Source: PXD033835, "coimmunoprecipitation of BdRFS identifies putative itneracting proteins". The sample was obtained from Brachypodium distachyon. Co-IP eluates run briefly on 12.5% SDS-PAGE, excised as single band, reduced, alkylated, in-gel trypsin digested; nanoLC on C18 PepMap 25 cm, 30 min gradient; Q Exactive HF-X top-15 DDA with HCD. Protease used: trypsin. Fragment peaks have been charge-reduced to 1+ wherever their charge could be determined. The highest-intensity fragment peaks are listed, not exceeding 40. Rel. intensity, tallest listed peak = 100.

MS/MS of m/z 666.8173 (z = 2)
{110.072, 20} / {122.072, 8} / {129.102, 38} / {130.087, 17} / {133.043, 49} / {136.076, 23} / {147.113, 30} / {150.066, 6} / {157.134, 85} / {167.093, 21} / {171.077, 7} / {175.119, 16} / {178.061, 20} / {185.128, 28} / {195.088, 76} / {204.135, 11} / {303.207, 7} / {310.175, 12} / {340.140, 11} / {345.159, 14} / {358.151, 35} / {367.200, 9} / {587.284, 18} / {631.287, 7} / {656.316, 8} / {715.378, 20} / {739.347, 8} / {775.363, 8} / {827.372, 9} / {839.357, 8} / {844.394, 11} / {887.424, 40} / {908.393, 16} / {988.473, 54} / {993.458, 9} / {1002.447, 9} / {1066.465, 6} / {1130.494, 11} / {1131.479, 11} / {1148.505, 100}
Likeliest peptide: ALC(+57.02)TGDKGYGYK, 0.99
Precursor mass error: +1.5 ppm
Matched intensity: 62%
Backbone bonds with an ion: 8 of 11
Source protein: Peptidyl-prolyl cis-trans isomerase (LOC100838780, I1HEN6)
Residues: 108-119
Neutral mass: 1331.620 Da
Fragment assignments:
| m/z | ion |
|---|---|
| 129.102 | y1-H2O |
| 130.087 | y1-NH3 |
| 133.043 | Imm-C(cam) |
| 136.076 | Imm-Y |
| 147.113 | y1 |
| 157.134 | a2 |
| 185.128 | b2 |
| 310.175 | y2 |
| 345.159 | b3 |
| 367.200 | y3 |
| 587.284 | y5 |
| 715.378 | y6 |
| 887.424 | y8 |
| 988.473 | y9 |
| 1130.494 | y10-H2O |
| 1131.479 | y10-NH3 |
| 1148.505 | y10 |